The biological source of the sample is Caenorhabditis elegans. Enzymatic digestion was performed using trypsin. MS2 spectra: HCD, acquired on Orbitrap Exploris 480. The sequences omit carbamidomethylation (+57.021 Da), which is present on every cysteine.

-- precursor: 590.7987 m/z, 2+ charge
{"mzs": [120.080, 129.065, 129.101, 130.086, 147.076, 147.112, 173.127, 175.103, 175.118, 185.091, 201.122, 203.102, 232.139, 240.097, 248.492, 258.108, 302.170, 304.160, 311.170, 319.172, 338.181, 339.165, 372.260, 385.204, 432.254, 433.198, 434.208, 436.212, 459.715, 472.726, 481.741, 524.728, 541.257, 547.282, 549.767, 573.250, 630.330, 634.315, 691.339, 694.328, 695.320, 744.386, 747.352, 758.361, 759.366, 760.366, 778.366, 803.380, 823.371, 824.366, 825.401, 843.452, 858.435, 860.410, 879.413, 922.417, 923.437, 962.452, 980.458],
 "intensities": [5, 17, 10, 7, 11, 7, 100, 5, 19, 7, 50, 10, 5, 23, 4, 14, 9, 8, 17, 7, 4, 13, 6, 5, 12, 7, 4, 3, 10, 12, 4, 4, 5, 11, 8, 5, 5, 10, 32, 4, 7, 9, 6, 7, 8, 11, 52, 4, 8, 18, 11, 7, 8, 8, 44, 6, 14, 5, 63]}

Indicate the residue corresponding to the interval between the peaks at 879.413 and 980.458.
The interval measures 101.045 and matches threonine (T), residue mass 101.048.

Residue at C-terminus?
R (arginine).

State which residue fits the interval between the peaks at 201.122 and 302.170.
They sit 101.048 apart, and that matches threonine (T) (residue mass 101.048).

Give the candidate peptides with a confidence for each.
SITTSGSDISGR
Reliability: good, 90%

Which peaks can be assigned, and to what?
173.13	a2
175.12	y1
185.09	internal TT-H2O
201.12	b2
203.10	internal TT
232.14	y2
302.17	b3
319.17	y3
385.20	b4-H2O
432.25	y4
691.34	y7
778.37	y8
879.41	y9
962.45	y10-H2O
980.46	y10

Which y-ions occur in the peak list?
y1, y2, y3, y4, y7, y8, y9 and y10.

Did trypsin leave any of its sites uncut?
Missed sites: 0.

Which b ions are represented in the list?
b2 and b3.

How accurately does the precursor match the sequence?
With a calculated m/z of 590.7938, the error comes to +8.2 ppm.